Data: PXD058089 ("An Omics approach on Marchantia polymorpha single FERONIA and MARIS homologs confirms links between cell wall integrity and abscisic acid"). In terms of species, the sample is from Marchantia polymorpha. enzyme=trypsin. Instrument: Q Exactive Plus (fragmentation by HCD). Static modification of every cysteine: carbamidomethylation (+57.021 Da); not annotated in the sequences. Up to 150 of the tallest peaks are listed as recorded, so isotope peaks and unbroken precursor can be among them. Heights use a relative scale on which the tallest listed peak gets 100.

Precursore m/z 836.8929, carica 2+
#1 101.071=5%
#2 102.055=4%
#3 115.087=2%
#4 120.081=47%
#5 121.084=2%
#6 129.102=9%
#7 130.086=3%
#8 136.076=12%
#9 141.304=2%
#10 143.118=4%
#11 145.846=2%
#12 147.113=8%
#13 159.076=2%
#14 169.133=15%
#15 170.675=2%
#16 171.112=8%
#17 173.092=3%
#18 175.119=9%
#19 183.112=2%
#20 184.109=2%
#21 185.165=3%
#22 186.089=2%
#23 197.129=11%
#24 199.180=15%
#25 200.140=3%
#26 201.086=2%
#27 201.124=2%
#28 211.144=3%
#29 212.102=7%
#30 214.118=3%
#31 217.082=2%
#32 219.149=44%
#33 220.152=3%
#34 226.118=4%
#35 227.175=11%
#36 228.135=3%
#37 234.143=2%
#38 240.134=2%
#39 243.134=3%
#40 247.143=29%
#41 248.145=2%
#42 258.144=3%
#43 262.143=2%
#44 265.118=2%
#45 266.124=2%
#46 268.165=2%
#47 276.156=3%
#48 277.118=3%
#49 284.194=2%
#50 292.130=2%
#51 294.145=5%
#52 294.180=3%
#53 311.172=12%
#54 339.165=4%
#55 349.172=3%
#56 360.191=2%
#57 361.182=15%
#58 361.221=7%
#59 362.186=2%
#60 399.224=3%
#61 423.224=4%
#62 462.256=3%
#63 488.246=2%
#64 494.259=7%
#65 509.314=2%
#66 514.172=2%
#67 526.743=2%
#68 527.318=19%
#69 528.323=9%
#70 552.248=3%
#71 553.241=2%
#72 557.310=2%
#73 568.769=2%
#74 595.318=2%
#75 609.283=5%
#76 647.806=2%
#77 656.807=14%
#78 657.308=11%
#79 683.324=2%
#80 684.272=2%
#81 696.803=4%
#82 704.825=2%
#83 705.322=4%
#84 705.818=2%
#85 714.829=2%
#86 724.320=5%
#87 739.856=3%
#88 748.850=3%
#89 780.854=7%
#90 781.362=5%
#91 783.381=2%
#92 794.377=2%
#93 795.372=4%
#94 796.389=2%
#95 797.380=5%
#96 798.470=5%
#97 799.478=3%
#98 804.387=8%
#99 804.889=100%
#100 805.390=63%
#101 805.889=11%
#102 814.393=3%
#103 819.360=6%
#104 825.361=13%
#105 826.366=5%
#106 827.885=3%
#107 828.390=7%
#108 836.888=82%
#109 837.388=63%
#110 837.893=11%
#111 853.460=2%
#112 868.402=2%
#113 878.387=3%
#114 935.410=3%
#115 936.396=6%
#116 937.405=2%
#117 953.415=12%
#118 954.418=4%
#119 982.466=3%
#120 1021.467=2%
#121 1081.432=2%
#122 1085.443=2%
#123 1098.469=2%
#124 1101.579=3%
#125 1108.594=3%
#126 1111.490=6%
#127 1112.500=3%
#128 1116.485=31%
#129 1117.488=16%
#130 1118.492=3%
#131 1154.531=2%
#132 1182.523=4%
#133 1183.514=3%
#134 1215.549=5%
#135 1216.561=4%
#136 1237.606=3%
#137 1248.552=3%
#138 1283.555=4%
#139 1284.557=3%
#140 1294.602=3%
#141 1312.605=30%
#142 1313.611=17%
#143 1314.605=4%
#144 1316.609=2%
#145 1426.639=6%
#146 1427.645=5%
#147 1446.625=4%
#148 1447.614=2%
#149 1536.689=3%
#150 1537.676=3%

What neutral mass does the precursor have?
Take the m/z, subtract 1.00728, multiply what remains by 2, and you get 1671.771 Da.

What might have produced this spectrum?
FVNPVYQTDDAFEK - high

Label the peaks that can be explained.
y1 +K at 147.11, y2 +E at 276.16, y3 +F at 423.22, y4 +A at 494.26, y5 +D at 609.28, y6 +D at 724.32, y7 +T at 825.36, y8 +Q at 953.42, y9 +Y at 1116.49, y10 +V at 1215.55, y11 +P at 1312.61, y11^2 at 656.81, y12 +N at 1426.64, b2 +FV at 247.14, b3 +N at 361.18, b5 +PV at 557.31, y1-18 at 129.10, y1-17 at 130.09, y2-18 at 258.14, y8-18 at 935.41, y8-17 at 936.40, y9-18 at 1098.47, y11-18 at 1294.60, y11-18^2 at 647.81, y12-18^2 at 704.83, y12-17^2 at 705.32, a2 at 219.15, precursor-18^2 at 827.89, precursor-17^2 at 828.39, int PV-28 at 169.13, int NP-28 at 184.11, int PV at 197.13, int NP at 212.10, int VN at 214.12, int TD at 217.08, int FE at 277.12, int YQ at 292.13, int VNP at 311.17, int PVY at 360.19, imm Q at 101.07, imm E at 102.06, imm F at 120.08, imm Y at 136.08, imm F+i at 121.08, a2+i at 220.15, b2+i at 248.15, b3+i at 362.19, y11^2+i at 657.31, y12-17^2+i at 705.82, y7+i at 826.37, y8-17+i at 937.41, y8+i at 954.42, y9+i at 1117.49, y9+2i at 1118.49, y10+i at 1216.56, y11+i at 1313.61, y11+2i at 1314.61, y12+i at 1427.65

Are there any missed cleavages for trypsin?
The peptide contains none.

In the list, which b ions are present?
b2, b3 and b5.

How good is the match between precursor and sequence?
Computed m/z 836.8963, giving -4.1 ppm error.

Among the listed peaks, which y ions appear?
y1, y2, y3, y4, y5, y6, y7, y8, y9, y10, y11 and y12.